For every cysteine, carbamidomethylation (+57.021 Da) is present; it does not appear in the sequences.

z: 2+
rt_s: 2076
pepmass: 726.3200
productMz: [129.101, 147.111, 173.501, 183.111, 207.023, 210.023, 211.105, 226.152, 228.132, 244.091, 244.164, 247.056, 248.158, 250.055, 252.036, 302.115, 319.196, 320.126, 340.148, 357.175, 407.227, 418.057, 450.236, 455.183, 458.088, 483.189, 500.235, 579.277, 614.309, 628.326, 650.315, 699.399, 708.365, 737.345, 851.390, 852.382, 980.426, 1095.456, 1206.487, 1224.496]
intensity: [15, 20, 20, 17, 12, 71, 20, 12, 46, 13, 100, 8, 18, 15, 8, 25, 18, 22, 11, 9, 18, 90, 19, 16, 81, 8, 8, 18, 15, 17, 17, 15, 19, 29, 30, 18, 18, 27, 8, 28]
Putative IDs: {"LNEDENSAEMATK": 0.99}
PTMs: none; Formula: C57H94N16O26S; Bond coverage: 11 of 12; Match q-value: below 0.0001; Measured neutral mass: 1450.625 Da; Order not fixed by the main ion series: L1-N2
Matched peaks: 228.132 -> b2; 851.390 -> y8; 737.345 -> y7; 1224.496 -> y11; 1095.456 -> y10; 147.111 -> y1; 211.105 -> b2-NH3; 450.236 -> y4; 980.426 -> y9; 319.196 -> y3; 579.277 -> y5; 248.158 -> y2; 650.315 -> y6; 129.101 -> y1-H2O; 340.148 -> b3-NH3; 357.175 -> b3; 1206.487 -> y11-H2O

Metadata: The material is from Mus musculus. Proteins were digested with trypsin. Instrument: Orbitrap Fusion Lumos; fragmentation: HCD.